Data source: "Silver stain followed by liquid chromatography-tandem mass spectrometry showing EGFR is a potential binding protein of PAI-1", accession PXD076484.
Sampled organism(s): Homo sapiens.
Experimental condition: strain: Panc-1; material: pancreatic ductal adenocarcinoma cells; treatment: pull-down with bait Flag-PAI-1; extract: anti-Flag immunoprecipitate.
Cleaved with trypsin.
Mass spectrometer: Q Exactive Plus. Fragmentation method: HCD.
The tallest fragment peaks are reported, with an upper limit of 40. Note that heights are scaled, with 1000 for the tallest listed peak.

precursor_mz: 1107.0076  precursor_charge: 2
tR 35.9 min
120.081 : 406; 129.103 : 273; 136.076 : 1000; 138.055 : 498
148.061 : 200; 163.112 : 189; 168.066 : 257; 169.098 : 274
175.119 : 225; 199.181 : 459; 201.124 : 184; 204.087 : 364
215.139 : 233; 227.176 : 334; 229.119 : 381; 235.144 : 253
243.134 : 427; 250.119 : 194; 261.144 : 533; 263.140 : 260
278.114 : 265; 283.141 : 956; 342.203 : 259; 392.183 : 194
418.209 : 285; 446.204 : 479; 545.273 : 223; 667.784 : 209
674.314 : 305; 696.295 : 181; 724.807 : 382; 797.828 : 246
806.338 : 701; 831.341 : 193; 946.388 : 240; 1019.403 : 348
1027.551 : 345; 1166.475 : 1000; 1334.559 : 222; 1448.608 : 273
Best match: GYGPDGHFGMFPANYVELIE (good)
Modifications: none; Molecular formula: C103H141N23O30S; Monoisotopic mass: 2211.9935 Da; Source protein: Drebrin-like protein (DBNL, Q9UJU6); Location: 411-430; Species: Homo sapiens; Measured neutral mass: 2212.001 Da
Fragment matches:
imm(F): 120.081
imm(Y): 136.076
y1: 148.061
PA internal: 169.098
LI-CO internal: 199.181
VE-CO internal: 201.124
LI internal: 227.176
VE internal: 229.119
YV-CO internal: 235.144
y2-H2O: 243.134
a3: 250.119
y2: 261.144
YV internal: 263.140
b3: 278.114
PAN internal: 283.141
VEL internal: 342.203
YVE internal: 392.183
PANY internal: 446.204
PANYV internal: 545.273
b13++: 667.784
PANYVE internal: 674.314
b14++: 724.807
b15-NH3++: 797.828
b15++: 806.338
b8: 831.341
b10: 1019.403
b11: 1166.475
b13: 1334.559
b14: 1448.608